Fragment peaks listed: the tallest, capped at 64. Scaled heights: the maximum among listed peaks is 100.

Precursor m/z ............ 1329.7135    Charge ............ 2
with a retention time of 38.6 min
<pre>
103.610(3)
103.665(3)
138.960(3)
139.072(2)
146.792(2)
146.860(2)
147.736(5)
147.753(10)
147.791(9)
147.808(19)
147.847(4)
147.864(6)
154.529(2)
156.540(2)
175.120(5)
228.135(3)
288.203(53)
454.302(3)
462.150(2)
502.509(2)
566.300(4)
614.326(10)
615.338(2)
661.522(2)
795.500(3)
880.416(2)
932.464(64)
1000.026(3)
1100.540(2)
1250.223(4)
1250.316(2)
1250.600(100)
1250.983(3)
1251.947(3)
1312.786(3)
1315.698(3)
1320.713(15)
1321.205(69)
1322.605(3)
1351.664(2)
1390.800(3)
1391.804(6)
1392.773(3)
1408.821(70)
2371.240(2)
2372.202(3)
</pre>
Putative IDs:
1. QVLIIIDGVRVSDPSSVGQEYDLR 90%
PTMs: none | Elemental formula: C116H192N32O39 | Monoisotopic mass: 2657.4024 Da | Precursor mass error: +3.8 ppm | Intensity explained: 76% | Cleavages seen: 8 of 23 | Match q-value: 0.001 | Taxon: Cellulophaga lytica | Observed mass: 2657.412 Da | Stretches of unproven order: Q1-V2, I5-D7, G8-D13, P14-V17, G18-E20, Y21-D22
Assignments: y1 175.120; b2 228.135; y2 288.203; b4 454.302; y4 566.300; b7 795.500; y7 880.416; y17(2+) 932.464; y11 1250.600; parent-H2O(2+) 1320.713; parent-NH3(2+) 1321.205; b13-H2O 1390.800; b13-NH3 1391.804; b13 1408.821; b22 2371.240

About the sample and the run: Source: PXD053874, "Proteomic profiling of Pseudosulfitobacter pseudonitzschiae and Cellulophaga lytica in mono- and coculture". Organisms in this study: Cellulophaga lytica and Pseudosulfitobacter pseudonitzschiae. Sample details: material: cells from agar colonies; medium: RMAR agar (1.2% agar). Enzyme used for proteolysis: trypsin. Run on Orbitrap Exploris 480, fragmented with HCD.